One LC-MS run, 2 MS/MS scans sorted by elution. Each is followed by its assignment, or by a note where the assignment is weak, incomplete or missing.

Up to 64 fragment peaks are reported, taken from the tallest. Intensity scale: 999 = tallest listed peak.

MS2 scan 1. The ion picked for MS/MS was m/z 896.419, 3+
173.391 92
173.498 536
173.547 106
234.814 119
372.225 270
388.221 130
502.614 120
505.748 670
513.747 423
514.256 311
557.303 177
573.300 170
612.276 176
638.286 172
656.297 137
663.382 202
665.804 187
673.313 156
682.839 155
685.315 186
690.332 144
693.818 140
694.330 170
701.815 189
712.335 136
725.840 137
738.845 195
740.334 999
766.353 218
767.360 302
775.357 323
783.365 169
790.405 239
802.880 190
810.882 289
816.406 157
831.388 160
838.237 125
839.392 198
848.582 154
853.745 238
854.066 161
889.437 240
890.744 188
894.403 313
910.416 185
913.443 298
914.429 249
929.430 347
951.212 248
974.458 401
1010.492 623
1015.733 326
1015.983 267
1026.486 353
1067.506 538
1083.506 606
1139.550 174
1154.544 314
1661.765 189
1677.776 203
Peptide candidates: {"GAPGDRGEP[+15.9949]GPPGPAGFAGPP[+15.9949]GADGQP[+15.9949]GAK": "20%", "GAPGDRGEPGPP[+15.9949]GPAGFAGPP[+15.9949]GADGQP[+15.9949]GAK": "15%"}
These differ only in where the modification sits.
Peak annotations, assuming the first:
ion	m/z
y4	388.221
y6	573.300
y10	929.430
y11	1026.486
y11^2	513.747
y12	1083.506
y13	1154.544
y20^2	889.437
y22^2	974.458
y24^2	1067.506
b8	740.334
b10	910.416
b16^2	693.818
b17^2	767.360
b18^2	802.880
b19	1661.765
b19^2	831.388
y18-H2O^2	783.365
b16-NH3^2	685.315
a8	712.335
precursor-NH3^3	890.744
int PGDRGE	612.276

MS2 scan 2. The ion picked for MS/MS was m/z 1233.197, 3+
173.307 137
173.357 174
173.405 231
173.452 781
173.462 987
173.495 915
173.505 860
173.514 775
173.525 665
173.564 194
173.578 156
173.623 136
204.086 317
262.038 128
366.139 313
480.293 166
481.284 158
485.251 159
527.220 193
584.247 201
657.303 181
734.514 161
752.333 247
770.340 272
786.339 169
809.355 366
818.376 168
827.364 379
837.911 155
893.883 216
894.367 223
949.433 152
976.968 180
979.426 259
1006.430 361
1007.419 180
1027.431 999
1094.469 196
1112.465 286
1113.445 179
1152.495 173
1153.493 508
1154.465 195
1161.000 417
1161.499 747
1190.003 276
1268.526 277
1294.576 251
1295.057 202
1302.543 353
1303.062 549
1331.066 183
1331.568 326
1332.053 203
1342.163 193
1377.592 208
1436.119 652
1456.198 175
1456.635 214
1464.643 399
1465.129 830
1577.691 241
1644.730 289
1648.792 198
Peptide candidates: {"GSQGSQGPAGPP[+15.9949]GP[+15.9949]P[+15.9949]GPP[+15.9949]GP[+15.9949]PGPSGGGYDFGYEGDFYR": "20%", "GSQGSQGPAGP[+15.9949]PGP[+15.9949]P[+15.9949]GPP[+15.9949]GPP[+15.9949]GPSGGGYDFGYEGDFYR": "20%"}
These differ only in where the modification sits.
Peak annotations, assuming the first:
ion	m/z
y3	485.251
y5	657.303
y6	786.339
y8	1006.430
y9	1153.493
y10	1268.526
y16^2	893.883
y19^2	1027.431
y21^2	1112.465
y22^2	1161.000
y25^2	1302.543
y26^2	1331.066
y28^2	1436.119
y29^2	1464.643
b9	770.340
b10	827.364
b13	1094.469
b16	1377.592
b19	1644.730
y22-NH3^2	1152.495
b6-H2O	527.220
b7-H2O	584.247
b9-H2O	752.333
b10-H2O	809.355
b17-H2O	1456.635
y22^2 isotope	1161.499
y26^2 isotope	1331.568

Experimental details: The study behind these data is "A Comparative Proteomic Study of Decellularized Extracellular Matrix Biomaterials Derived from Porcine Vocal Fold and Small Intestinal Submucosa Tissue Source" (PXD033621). Material from Sus scrofa was analysed. Digestion: trypsin. Spectra from Orbitrap Fusion.